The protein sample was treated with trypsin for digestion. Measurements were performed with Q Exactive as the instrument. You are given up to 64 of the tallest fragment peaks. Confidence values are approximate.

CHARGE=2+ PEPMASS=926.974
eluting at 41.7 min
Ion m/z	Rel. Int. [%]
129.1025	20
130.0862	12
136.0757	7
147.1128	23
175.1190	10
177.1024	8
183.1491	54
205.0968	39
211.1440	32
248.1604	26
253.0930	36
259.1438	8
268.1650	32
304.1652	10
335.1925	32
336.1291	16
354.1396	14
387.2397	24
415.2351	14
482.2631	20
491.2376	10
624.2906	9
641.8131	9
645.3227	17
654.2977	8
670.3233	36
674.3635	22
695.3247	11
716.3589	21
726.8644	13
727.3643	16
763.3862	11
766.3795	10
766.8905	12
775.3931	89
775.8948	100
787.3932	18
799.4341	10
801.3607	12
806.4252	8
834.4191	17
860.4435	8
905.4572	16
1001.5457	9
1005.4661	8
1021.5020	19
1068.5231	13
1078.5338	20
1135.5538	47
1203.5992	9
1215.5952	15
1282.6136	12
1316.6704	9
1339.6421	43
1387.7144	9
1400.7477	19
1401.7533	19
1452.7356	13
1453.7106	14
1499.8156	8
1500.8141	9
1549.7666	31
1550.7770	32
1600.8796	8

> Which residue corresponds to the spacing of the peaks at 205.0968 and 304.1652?
Gap of 99.0684 observed, consistent with residue mass 99.0684 for valine (V).

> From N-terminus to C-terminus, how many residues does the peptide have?
A total of 18 residues.

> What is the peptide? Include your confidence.
FGVPLGFGGPHAAYFSTK
Confidence in the match: 99%
Other possibilities: nothing close

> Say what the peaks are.
y1-H2O+ (129.1025), y1-NH3+ (130.0862), imm Y (136.0757), y1+ (147.1128), a2+ (177.1024), internal PL-CO (183.1491), b2+ (205.0968), internal PL (211.1440), y2+ (248.1604), internal PLG (268.1650), b3+ (304.1652), y3+ (335.1925), internal PLGF (415.2351), y4+ (482.2631), y12++ (641.8131), y5+ (645.3227), y13++ (670.3233), y6+ (716.3589), y14++ (726.8644), y14++ M+1 (727.3643), y15-H2O++ (766.3795), y15++ (775.3931), y15++ M+1 (775.8948), y7+ (787.3932), y9+ (1021.5020), y10+ (1078.5338), y11+ (1135.5538), y12+ (1282.6136), y13+ (1339.6421), y14+ (1452.7356), y15+ (1549.7666), y15+ M+1 (1550.7770)

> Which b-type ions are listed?
b2 and b3.

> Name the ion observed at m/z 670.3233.
m/z: 670.3233 | Ion: y13++ | Description: the last 13 residues (GFGGPHAAYFSTK), charge 2+